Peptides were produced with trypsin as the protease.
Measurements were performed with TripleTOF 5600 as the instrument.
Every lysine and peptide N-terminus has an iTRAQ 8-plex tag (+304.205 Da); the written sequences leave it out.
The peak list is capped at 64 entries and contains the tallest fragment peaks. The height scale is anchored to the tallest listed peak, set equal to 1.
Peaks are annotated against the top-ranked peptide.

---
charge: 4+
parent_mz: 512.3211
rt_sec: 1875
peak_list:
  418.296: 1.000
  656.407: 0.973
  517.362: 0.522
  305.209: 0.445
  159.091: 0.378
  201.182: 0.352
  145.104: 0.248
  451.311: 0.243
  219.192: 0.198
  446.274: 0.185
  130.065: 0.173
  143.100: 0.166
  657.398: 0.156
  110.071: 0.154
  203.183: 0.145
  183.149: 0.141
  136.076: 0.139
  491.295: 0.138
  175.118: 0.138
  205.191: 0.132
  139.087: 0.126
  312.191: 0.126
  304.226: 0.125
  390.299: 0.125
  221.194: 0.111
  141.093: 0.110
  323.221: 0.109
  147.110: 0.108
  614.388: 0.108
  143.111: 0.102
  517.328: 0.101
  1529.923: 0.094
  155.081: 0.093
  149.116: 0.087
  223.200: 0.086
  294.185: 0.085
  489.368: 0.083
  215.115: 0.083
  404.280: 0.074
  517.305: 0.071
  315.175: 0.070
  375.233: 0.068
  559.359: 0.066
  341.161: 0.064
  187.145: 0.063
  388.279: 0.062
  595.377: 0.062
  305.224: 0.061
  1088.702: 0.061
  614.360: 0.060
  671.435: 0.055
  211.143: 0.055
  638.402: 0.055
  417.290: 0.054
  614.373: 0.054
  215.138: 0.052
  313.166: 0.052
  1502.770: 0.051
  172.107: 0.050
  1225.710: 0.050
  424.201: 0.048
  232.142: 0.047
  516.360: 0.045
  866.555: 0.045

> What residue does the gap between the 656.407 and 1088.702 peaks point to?
Observed 432.295, residue mass 432.300, matched to lysine (K) with an iTRAQ 8-plex tag.

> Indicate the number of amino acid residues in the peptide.
13 residues in total.

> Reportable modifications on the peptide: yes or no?
Modifications to report: none.

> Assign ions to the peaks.
175.118: y1+ +R; 232.142: y2+ +G; 446.274: y4+ +TI; 559.359: y5+ +I; 656.407: y6+ +P; 1088.702: y7+ +K; 595.377: y8++ +T; 1529.923: y11+ +PGW; 418.296: b1+ +L; 517.362: b2+ +V; 671.435: b4+ +PG; 215.115: y2-NH3+; 638.402: y6-H2O+; 390.299: a1+; 489.368: a2+; 155.081: int. PG; 183.149: int. PI-CO; 187.145: int. IT-CO; 211.143: int. PI; 215.138: int. IT; 312.191: int. PIT; 341.161: int. PGW; 159.091: Imm-W; 305.209: intact tag

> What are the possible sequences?
1. LVPGWTKPITIGR - 0.99

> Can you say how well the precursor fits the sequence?
theoretical_mz=512.3225; error=-2.8 ppm.

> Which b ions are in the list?
b1, b2 and b4.

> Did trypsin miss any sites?
No, none.